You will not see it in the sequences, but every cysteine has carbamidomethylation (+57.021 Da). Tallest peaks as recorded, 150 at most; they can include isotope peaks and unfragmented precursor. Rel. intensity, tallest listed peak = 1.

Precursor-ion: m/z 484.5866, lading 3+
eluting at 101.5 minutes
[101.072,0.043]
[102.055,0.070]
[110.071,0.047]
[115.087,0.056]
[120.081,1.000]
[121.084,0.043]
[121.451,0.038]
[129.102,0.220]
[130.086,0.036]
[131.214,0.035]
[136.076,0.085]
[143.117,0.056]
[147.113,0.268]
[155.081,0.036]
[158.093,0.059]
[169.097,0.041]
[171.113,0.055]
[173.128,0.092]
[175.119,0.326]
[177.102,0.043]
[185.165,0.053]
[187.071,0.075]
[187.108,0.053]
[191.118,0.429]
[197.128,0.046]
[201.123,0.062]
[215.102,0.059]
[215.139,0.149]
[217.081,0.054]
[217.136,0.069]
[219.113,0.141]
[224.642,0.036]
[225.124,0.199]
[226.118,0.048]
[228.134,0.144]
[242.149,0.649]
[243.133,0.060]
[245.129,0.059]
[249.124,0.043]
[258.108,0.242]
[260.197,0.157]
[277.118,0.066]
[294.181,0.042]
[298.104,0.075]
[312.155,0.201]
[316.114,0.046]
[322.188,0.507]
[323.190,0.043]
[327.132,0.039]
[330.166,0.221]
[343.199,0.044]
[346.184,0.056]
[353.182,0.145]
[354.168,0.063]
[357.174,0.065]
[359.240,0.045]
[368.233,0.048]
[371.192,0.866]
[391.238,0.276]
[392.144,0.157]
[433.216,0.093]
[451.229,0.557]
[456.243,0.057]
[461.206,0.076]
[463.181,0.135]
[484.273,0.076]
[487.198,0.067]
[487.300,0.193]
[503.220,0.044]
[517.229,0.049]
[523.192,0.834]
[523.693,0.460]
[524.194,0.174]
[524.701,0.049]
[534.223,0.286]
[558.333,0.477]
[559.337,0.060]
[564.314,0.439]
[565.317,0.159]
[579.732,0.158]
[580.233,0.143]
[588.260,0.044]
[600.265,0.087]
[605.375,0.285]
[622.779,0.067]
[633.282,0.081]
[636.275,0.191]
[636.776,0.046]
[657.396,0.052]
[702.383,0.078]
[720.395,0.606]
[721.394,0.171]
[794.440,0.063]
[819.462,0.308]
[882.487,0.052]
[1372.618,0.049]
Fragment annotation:
mz,ion
147.113,y1
260.197,y2
391.238,y3
605.375,y5
720.395,y6
819.462,y7
219.113,b2
463.181,b4
534.223,b5
633.282,b6
129.102,y1-H2O
130.086,y1-NH3
487.300,y4-NH3
294.181,y5-H2O++
702.383,y6-H2O
191.118,a2
298.104,int(EDA-H2O)
312.155,int(DTL-H2O)
316.114,int(EDA)
330.166,int(DTL)
392.144,int(FED)
461.206,int(DTLM)
102.055,E immonium
120.081,F immonium
121.084,F immonium isotope
721.394,y6 isotope
Suggested sequence: AFEDAVVDTLMIK
Confidence: very high
Modifications: none
Explained intensity: 37%
Cleavages seen: 9 of 12
Source protein: tRNA N6-adenosine threonylcarbamoyltransferase (tsaD, Q8XBK3)
Protein positions: 238-250

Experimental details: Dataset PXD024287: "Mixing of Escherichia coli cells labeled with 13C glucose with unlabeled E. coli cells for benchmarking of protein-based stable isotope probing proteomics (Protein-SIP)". Sample origin: Escherichia coli. Sample details: strain: K-12; material: cell pellet; medium: M9 minimal medium with glucose. Proteins were cut into peptides with trypsin. How were the spectra acquired? On Q Exactive Plus, using HCD.